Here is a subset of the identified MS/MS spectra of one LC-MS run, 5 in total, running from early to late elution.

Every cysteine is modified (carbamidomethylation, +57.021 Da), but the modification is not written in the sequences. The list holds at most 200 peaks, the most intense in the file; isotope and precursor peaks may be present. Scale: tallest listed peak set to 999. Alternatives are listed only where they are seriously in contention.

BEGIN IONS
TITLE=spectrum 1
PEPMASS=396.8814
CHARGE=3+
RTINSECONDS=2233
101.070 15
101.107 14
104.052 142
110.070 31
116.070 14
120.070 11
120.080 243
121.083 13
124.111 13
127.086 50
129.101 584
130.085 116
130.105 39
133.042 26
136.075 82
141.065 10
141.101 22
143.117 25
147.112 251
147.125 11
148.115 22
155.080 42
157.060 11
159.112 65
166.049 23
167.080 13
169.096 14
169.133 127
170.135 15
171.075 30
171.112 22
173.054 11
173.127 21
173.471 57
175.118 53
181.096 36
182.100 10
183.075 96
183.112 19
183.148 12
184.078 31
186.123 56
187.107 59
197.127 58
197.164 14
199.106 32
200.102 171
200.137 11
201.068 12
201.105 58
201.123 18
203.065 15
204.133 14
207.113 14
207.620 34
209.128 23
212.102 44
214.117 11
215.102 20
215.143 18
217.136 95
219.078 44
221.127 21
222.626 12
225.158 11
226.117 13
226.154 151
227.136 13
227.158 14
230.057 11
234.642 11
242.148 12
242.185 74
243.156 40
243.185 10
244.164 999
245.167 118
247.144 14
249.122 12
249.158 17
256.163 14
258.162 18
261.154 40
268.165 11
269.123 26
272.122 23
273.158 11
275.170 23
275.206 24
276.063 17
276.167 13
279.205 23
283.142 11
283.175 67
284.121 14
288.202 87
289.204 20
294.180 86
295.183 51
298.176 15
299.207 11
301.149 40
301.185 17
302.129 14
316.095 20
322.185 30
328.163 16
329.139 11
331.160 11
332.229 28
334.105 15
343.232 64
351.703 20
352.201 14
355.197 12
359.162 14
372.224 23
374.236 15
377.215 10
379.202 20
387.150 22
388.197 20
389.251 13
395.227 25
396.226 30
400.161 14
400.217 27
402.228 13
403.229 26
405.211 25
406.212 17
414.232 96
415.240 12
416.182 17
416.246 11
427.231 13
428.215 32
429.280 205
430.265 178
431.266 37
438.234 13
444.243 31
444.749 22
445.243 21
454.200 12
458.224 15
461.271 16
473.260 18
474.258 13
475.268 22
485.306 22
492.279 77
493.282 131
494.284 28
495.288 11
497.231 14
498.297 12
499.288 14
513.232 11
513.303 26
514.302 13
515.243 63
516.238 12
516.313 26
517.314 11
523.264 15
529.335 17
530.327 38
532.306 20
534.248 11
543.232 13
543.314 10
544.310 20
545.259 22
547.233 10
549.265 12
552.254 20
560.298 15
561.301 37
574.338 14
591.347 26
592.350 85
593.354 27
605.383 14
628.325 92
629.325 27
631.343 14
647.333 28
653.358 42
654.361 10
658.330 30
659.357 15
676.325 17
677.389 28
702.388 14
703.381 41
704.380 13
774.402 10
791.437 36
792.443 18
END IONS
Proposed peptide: LKGDVDMSVPK (confidence 0.99)
Peak annotations: [(147.112, "y1"), (244.164, "y2"), (343.232, "y3"), (430.265, "y4"), (561.301, "y5"), (676.325, "y6"), (242.185, "b2"), (299.207, "b3"), (414.232, "b4"), (207.620, "b4++"), (513.303, "b5"), (628.325, "b6"), (129.101, "y1-H2O"), (130.085, "y1-NH3"), (226.154, "y2-H2O"), (227.136, "y2-NH3"), (225.158, "b2-NH3"), (141.101, "b3-H2O++"), (199.106, "b4-NH3++"), (485.306, "a5"), (272.122, "internal GDV"), (301.149, "internal KGD"), (316.095, "internal DMS-H2O"), (334.105, "internal DMS"), (387.150, "internal GDVD"), (400.217, "internal KGDV"), (101.107, "K immonium"), (104.052, "M immonium"), (130.105, "y1-H2O M+1"), (148.115, "y1 M+1"), (227.158, "y2-H2O M+1"), (245.167, "y2 M+1"), (431.266, "y4 M+1"), (514.302, "b5 M+1"), (629.325, "b6 M+1")]
Apparently also in the isolation window: IMGPNFTPGKK [z=3] - y2 275.206, y3 332.229, y4 429.280, y5 530.327, y6 677.389, y7 791.437

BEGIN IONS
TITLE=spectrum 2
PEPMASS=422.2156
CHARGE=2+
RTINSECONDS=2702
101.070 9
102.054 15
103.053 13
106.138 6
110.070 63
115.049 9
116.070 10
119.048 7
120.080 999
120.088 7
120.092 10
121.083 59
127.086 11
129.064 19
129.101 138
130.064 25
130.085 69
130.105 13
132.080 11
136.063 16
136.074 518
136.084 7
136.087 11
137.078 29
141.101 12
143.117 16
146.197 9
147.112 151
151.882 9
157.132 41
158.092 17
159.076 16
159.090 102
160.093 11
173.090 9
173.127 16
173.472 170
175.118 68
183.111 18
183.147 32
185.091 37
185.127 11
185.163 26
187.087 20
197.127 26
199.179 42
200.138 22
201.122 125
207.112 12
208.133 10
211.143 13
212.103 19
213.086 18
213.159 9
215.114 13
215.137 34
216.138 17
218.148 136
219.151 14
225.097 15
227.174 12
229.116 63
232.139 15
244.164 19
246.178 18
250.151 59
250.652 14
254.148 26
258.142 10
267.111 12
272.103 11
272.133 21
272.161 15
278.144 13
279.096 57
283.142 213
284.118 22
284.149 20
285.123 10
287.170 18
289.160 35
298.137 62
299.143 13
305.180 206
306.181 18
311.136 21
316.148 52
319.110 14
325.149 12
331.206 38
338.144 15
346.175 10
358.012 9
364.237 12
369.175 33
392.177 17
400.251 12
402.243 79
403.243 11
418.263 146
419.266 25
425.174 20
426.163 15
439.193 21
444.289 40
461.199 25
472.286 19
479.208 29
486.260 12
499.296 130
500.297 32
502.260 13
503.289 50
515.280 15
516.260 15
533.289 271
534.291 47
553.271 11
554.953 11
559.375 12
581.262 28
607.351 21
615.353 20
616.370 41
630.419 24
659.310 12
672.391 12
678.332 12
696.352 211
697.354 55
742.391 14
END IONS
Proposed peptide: FYDLSAK (confidence 0.99)
Peak annotations: [(147.112, "y1"), (218.148, "y2"), (305.180, "y3"), (418.263, "y4"), (533.289, "y5"), (696.352, "y6"), (311.136, "b2"), (426.163, "b3"), (129.101, "y1-H2O"), (130.085, "y1-NH3"), (200.138, "y2-H2O"), (201.122, "y2-NH3"), (287.170, "y3-H2O"), (400.251, "y4-H2O"), (515.280, "y5-H2O"), (516.260, "y5-NH3"), (258.142, "y5-H2O++"), (283.142, "a2"), (159.076, "internal SA"), (229.116, "internal DL"), (254.148, "internal LSA-H2O"), (272.161, "internal LSA"), (279.096, "internal YD"), (298.137, "internal DLS-H2O"), (316.148, "internal DLS"), (392.177, "internal YDL"), (479.208, "internal YDLS"), (120.080, "F immonium"), (136.074, "Y immonium"), (121.083, "F immonium M+1"), (130.105, "y1-H2O M+1"), (137.078, "Y immonium M+1"), (219.151, "y2 M+1"), (299.143, "internal DLS-H2O M+1"), (306.181, "y3 M+1"), (419.266, "y4 M+1"), (534.291, "y5 M+1"), (697.354, "y6 M+1")]

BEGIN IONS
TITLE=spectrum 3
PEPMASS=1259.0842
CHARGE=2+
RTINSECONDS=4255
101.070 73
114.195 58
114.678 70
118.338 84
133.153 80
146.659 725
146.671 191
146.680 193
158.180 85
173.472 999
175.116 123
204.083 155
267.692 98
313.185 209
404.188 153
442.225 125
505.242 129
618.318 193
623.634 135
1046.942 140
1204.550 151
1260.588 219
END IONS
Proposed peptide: IAQLEEELEEEQNNTELTNDR (confidence 0.90)
Peak annotations: [(175.116, "y1"), (404.188, "y3"), (505.242, "y4"), (618.318, "y5"), (1204.550, "y10"), (313.185, "b3"), (442.225, "internal AQLE"), (101.070, "Q immonium")]

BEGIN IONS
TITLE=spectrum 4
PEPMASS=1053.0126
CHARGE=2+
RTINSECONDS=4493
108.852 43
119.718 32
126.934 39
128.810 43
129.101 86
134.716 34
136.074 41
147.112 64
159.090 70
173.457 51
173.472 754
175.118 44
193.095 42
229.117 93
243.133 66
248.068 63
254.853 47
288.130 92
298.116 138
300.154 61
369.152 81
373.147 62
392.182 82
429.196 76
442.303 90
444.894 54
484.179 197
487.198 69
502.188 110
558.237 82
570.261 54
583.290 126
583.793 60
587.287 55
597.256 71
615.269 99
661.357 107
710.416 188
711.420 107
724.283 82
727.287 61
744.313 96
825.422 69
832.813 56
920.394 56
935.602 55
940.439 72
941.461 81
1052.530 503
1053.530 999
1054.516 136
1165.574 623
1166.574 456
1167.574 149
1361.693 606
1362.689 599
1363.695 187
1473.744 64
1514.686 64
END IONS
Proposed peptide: EWADLEPVPQDDGPNPVVK (confidence 0.90)
Peak annotations: [(147.112, "y1"), (442.303, "y4"), (710.416, "y7"), (1165.574, "y11"), (583.290, "y11++"), (1361.693, "y13"), (502.188, "b4"), (615.269, "b5"), (744.313, "b6"), (940.439, "b8"), (129.101, "y1-H2O"), (298.116, "b2-H2O"), (369.152, "b3-H2O"), (484.179, "b4-H2O"), (597.256, "b5-H2O"), (288.130, "a2"), (229.117, "internal DL"), (243.133, "internal LE"), (300.154, "internal ADL"), (373.147, "internal WAD"), (429.196, "internal ADLE"), (159.090, "W immonium"), (583.793, "y11++ M+1"), (711.420, "y7 M+1"), (1166.574, "y11 M+1"), (1167.574, "y11 M+2"), (1362.689, "y13 M+1"), (1363.695, "y13 M+2")]

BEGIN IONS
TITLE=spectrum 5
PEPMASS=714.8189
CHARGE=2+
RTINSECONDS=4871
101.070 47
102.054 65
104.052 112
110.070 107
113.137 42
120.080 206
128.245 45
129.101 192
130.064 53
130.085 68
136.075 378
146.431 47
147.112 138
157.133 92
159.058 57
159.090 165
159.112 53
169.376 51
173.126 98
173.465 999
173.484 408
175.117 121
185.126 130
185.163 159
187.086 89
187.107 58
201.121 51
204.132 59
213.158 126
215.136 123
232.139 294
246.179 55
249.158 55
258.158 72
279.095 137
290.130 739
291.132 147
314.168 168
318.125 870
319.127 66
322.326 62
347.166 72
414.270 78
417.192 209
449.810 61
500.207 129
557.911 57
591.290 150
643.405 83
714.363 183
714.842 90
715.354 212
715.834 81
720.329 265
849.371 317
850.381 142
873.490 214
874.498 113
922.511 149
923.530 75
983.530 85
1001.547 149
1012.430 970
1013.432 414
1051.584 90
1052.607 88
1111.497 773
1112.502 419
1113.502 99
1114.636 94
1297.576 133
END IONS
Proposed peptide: MWVYEEMIDGR (confidence 0.99)
Peak annotations: [(175.117, "y1"), (232.139, "y2"), (347.166, "y3"), (591.290, "y5"), (720.329, "y6"), (849.371, "y7"), (1012.430, "y8"), (1111.497, "y9"), (1297.576, "y10"), (318.125, "b2"), (417.192, "b3"), (290.130, "a2"), (102.054, "E immonium"), (104.052, "M immonium"), (136.075, "Y immonium"), (159.090, "W immonium"), (291.132, "a2 M+1"), (319.127, "b2 M+1"), (850.381, "y7 M+1"), (1013.432, "y8 M+1"), (1112.502, "y9 M+1"), (1113.502, "y9 M+2")]

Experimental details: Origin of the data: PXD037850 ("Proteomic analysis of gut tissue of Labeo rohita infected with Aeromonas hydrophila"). Derived from Labeo rohita. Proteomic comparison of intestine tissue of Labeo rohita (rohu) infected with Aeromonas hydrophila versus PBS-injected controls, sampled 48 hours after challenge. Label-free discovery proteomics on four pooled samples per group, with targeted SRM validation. Recorded for this sample: material: intestine tissue; treatment: vehicle (PBS injection); time: 48 hours post infection. Digest: trypsin. Measured on Orbitrap Fusion (HCD).